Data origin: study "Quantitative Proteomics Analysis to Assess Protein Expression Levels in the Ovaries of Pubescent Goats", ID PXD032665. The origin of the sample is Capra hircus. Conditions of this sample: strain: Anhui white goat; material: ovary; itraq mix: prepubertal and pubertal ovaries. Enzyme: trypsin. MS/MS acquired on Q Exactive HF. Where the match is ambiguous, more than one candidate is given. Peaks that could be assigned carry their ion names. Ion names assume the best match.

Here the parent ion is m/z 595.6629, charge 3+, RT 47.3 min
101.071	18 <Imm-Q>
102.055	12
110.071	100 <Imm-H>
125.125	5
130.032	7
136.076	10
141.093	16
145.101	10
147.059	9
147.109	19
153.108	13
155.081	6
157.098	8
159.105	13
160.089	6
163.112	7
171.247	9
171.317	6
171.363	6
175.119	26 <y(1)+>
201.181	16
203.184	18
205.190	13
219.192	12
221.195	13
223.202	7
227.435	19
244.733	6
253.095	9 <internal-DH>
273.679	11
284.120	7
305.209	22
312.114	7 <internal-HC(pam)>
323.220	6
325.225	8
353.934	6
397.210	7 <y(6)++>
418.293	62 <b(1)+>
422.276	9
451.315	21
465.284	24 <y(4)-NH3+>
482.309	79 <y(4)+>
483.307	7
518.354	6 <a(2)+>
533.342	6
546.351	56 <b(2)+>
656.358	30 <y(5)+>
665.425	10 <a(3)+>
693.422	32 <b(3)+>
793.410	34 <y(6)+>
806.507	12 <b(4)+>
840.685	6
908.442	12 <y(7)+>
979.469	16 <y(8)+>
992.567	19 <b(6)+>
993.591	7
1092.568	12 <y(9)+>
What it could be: {"(itraq8)-LQFIADHC(pam)PPLR": "90%"}
PTMs: an iTRAQ 8-plex tag on the N-terminus and propionamide on C8
Molecular formula: C74[13C]7H129N22[15N]O20S
Theoretical neutral mass: 1783.9710 Da
Precursor error: -2.3 ppm
Bonds covered: 9 of 11
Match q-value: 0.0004
Neutral mass: 1783.967 Da